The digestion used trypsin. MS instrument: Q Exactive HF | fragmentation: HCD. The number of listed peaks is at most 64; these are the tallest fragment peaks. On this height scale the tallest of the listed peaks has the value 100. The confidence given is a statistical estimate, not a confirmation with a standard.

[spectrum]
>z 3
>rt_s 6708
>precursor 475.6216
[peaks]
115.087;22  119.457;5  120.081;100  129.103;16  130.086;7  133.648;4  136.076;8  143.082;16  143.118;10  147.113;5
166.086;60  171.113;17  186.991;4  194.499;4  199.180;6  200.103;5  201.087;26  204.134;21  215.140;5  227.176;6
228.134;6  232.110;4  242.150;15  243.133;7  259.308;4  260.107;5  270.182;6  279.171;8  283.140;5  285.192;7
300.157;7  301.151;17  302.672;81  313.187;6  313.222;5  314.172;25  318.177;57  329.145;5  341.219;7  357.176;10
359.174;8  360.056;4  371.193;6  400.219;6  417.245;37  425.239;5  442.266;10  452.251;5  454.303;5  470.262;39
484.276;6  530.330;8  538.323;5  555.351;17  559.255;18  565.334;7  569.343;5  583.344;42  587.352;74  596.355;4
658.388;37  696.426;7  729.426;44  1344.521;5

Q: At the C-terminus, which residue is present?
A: K, lysine.

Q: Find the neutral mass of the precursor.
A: 1423.843 Da, from (m/z − 1.00728) × 3.

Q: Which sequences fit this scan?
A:
#1 IGVAELIAAGLVNGK - 99%

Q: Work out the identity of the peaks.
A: 115.087 int. AA-CO, 129.103 y1-H2O, 130.086 y1-NH3, 143.082 int. AA, 143.118 a2, 147.113 y1, 171.113 b2, 199.180 int. LI-CO, 200.103 int. AAG, 201.087 int. AE, 204.134 y2, 215.140 int. EL-CO, 227.176 int. LI, 228.134 int. GVA, 242.150 int. AGL, 243.133 int. EL, 270.182 b3, 300.157 int. VAE, 301.151 y3-NH3, 313.187 int. IAAG, 313.222 a4, 314.172 int. AEL, 318.177 y3, 341.219 b4, 357.176 int. GVAE, 400.219 y4-NH3, 417.245 y4, 442.266 a5, 452.251 b5-H2O, 470.262 b5, 530.330 y5, 555.351 a6, 565.334 b6-H2O, 583.344 b6, 587.352 y6, 658.388 y7, 696.426 b7, 729.426 y8

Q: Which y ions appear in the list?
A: y1, y2, y3, y4, y5, y6, y7 and y8.